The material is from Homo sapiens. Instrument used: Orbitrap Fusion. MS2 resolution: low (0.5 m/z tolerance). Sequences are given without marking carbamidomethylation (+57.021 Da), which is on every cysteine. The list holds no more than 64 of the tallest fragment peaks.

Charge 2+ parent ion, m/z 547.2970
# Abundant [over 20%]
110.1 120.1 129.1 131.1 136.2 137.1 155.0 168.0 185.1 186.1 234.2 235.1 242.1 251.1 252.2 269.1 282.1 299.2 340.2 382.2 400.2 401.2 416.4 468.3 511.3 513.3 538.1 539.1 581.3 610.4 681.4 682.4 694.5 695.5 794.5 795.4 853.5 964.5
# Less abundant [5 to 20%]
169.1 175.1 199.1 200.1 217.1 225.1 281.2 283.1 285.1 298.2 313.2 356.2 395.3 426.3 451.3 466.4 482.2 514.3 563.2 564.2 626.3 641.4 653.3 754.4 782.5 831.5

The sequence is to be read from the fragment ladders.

The precursor appears at m/z 547.2970 with charge 2+; its neutral mass is 1092.579 Da.

The y ions, taken from the C-terminus, build up from water plus a proton (19.018):
y? 155.0: +136.0 = a gap that this step does not resolve
y? 269.1: +114.1 = N
y? 340.2: +71.1 = A
y? 468.3: +128.1 = K/Q
y? 581.3: +113.0 = L/I
y? 694.5: +113.2 = L/I
y? 831.5: +137.0 = H
What remains between the final y ion and the whole peptide (MH+)? 262.1 = a gap (could be D + F, or D + M(+15.99), or M + M, or V + Y, in either order)

The b series goes from the N-terminus, and its starting value is a proton (1.007):
b? 400.2: +399.2 = a gap that this step does not resolve
b? 513.3: +113.1 = L/I
b? 626.3: +113.0 = L/I
b? 754.4: +128.1 = K/Q
Beyond the last b ion, up to the whole peptide (MH+, less water): 321.2 = a gap that this step does not resolve

Result: <gap 262.1>HLL(K/Q)AN<gap 136.0>, incomplete where a mass is shown. Each L may be isoleucine.

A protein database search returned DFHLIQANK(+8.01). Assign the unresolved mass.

262.1 Da is DF, whose residues add up to 262.095.
136.0 Da is K(+8.01), whose residues add up to 136.109.
Whole peptide: calculated 1092.581 Da, measured 1092.579.

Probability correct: 99%
Annotated peaks: 137.1 y1-H2O, 110.1 Imm-H, 400.2 b3, 416.4 y7++, 513.3 b4, 694.5 y6, 155.0 y1, 120.1 Imm-F, 581.3 y5, 235.1 a2, 538.1 p-H2O++, 382.2 b3-H2O, 269.1 y2, 251.1 y2-H2O, 340.2 y3, 468.3 y4, 695.5 y6 isotope, 401.2 b3 isotope, 626.3 b5, 514.3 b4 isotope, 831.5 y7, 754.4 b6